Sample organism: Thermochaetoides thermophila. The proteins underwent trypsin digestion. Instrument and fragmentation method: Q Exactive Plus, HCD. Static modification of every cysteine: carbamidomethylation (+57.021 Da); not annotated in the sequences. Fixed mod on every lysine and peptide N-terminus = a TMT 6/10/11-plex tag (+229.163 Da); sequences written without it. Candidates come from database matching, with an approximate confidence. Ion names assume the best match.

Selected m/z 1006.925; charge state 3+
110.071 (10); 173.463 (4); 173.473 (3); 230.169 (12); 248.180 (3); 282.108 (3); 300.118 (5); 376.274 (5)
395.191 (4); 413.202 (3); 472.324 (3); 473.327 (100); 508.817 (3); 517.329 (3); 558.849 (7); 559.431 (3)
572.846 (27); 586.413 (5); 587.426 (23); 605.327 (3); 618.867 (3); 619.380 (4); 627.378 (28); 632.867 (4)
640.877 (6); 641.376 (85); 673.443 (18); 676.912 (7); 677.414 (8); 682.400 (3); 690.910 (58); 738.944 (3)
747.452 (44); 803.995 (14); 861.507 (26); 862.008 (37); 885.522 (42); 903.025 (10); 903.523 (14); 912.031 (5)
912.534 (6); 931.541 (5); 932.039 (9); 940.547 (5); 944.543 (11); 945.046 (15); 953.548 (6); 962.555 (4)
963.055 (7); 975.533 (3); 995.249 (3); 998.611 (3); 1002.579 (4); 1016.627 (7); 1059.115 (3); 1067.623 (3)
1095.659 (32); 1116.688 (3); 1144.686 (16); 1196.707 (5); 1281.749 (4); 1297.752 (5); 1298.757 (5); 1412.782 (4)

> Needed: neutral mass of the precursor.
Using (m/z − 1.00728) × 3, the mass is 3017.753 Da.

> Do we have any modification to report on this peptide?
No reportable modification.

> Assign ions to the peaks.
ion	m/z
y1	376.274
y2	473.327
y3	586.413
y4	673.443
y6	885.522
y7	998.611
y8	1095.659
y9	1196.707
y10	1297.752
y11	1412.782
b1	587.426
b5	1016.627
b5²⁺	508.817
b6	1144.686
b6²⁺	572.846
b7	1281.749
b7²⁺	641.376
b8²⁺	690.910
b9²⁺	747.452
b10²⁺	803.995
b11²⁺	861.507
b12²⁺	912.031
b13²⁺	962.555
b15²⁺	1067.623
b7-NH3²⁺	632.867
b8-NH3²⁺	682.400
b9-NH3²⁺	738.944
b12-H2O²⁺	903.025
b12-NH3²⁺	903.523
b13-H2O²⁺	953.548
a1	559.431
a6	1116.688
internal PDS-H2O	282.108
internal PDS	300.118
internal LPDS	413.202
imm H	110.071
tag ion	230.169
b11²⁺ isotope	862.008
b12²⁺ isotope	912.534
b13²⁺ isotope	963.055
y10 isotope	1298.757

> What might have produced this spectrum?
KPAFNQHVLLDTTPLPDSIPK
Certainty: 0.99

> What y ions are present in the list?
y1, y2, y3, y4, y6, y7, y8, y9, y10 and y11.

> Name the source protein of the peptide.
NADH-ubiquinone oxidoreductase (CTHT_0010950, G0S0R3, Chaetomium thermophilum), residues 5 to 25.

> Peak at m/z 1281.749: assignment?
The identity of the m/z 1281.749 peak is b7: the first 7 residues (KPAFNQH), charge 1+.